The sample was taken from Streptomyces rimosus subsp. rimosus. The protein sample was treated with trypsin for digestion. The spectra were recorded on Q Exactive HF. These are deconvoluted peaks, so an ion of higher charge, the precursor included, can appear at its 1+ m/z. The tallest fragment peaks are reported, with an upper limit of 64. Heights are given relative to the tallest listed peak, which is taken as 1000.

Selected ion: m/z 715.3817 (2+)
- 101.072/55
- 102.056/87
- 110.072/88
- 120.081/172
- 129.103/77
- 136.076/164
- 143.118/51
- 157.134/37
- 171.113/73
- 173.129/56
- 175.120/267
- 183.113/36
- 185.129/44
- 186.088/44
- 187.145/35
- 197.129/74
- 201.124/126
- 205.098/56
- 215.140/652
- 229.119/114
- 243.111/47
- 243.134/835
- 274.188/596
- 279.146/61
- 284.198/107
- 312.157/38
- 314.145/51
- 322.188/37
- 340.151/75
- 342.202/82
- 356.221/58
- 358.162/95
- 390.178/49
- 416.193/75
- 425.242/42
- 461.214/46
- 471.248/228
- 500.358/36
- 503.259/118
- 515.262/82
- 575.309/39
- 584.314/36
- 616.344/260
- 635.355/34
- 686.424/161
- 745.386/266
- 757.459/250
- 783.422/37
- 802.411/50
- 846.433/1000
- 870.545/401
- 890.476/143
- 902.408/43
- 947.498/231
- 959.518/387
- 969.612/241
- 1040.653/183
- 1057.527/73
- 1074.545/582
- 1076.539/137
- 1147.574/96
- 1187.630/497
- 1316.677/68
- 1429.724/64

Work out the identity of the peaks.
Imm-E at 102.056, y1 at 175.120, internal-LD-CO at 201.124, a2 at 215.140, internal-LD at 229.119, b2 at 243.134, y2 at 274.188, internal-ELD-H2O at 340.151, internal-LDI at 342.202, b3 at 356.221, internal-ELD at 358.162, b4 at 471.248, y4 at 503.259, y5 at 616.344, y6 at 745.386, y7 at 846.433, y8 at 959.518, y9-NH3 at 1057.527, y9 at 1074.545, y10 at 1187.630, y11 at 1316.677

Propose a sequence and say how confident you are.
#1 LELDITELNDVR (prob. 0.99)